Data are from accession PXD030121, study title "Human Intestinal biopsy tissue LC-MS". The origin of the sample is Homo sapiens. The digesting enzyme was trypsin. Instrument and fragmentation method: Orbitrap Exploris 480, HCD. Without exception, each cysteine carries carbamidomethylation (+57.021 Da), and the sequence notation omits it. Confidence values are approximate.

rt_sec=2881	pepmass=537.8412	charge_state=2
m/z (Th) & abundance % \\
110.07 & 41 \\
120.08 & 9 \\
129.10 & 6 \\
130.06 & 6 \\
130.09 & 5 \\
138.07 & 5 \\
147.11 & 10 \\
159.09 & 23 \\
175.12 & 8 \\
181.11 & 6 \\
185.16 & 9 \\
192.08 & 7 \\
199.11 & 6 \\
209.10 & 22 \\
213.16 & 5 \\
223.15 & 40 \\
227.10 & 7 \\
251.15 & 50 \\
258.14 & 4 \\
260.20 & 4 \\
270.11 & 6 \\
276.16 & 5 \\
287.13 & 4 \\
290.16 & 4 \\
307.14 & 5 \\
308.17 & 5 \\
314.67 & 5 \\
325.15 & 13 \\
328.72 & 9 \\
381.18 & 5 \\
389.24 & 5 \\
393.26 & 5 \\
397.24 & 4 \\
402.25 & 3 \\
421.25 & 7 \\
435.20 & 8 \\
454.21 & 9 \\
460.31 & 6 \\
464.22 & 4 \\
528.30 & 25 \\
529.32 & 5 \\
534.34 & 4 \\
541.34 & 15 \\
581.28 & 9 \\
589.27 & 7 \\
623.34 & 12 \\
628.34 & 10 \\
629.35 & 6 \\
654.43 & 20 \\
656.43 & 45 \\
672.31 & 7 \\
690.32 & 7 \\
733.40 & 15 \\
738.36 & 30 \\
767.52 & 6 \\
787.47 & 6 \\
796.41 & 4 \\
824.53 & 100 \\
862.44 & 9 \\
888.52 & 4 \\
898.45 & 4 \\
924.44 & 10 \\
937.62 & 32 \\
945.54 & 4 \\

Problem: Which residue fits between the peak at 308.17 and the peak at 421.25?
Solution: The difference is 113.08, which corresponds to leucine or isoleucine (L/I), residue mass 113.08.

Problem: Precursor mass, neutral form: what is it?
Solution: That works out to 1073.668 Da: (m/z − 1.00728) × 2.

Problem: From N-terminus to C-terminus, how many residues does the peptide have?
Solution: 10 residues in total.

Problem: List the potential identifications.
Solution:
1. HLGILGPVIR (confidence 0.99)

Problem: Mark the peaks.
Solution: 110.07 is imm H | 175.12 is y1 | 185.16 is internal VI-28 | 213.16 is internal VI | 223.15 is a2 | 251.15 is b2 | 290.16 is b3-18 | 308.17 is b3 | 393.26 is a4 | 421.25 is b4 | 534.34 is b5 | 541.34 is y5 | 654.43 is y6 | 824.53 is y8 | 937.62 is y9
Likely interfering peptide: AHPEPGTWDSFLEK (3+), giving 147.11 is y1 | 209.10 is b2 | 276.16 is y2 | 389.24 is y3 | 435.20 is b4 | 589.27 is b6 | 623.34 is y5 | 690.32 is b7 | 738.36 is y6 | 924.44 is y7